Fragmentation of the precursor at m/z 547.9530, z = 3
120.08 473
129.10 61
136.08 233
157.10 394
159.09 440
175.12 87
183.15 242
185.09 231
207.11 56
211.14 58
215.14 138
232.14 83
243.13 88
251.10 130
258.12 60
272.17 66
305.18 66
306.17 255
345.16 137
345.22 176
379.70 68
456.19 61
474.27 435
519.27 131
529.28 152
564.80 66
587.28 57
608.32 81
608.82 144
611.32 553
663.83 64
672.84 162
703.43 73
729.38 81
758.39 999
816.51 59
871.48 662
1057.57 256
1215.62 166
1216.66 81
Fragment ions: 175.12 -> y1 +R | 232.14 -> y2 +G | 345.22 -> y3 +I | 474.27 -> y4 +E | 611.32 -> y5 +H | 306.17 -> y5^2+ | 758.39 -> y6 +F | 379.70 -> y6^2+ | 871.48 -> y7 +L | 1057.57 -> y8 +W | 529.28 -> y8^2+ | 564.80 -> y9^2+ +A | 1215.62 -> y10 +S | 608.32 -> y10^2+ | 672.84 -> y11^2+ +E | 729.38 -> y12^2+ +L | 185.09 -> b2 +SP | 663.83 -> y11-H2O^2+ | 157.10 -> a2 | 183.15 -> internal-PL-CO | 211.14 -> internal-PL | 215.14 -> internal-LE-CO | 243.13 -> internal-LE | 258.12 -> internal-AW | 345.16 -> internal-SAW | 120.08 -> F immonium | 159.09 -> W immonium
Peptide call: SPLESAWLFHEIGR 99%
PTMs: none | Monoisotopic mass: 1640.8311 Da | Matched intensity: 84% | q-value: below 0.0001 | Measured neutral mass: 1640.837 Da | Stretches of unproven order: S1-P2

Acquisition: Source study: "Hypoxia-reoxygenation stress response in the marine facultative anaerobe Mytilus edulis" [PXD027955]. Taxon: Mytilus edulis. Conditions of this sample: material: digestive gland mitochondria; extract: phosphoprotein enrichment; treatment: hypoxia-reoxygenation (10 min anoxia, 15 min reoxygenation). Proteins were cut into peptides with trypsin. The data come from Q Exactive.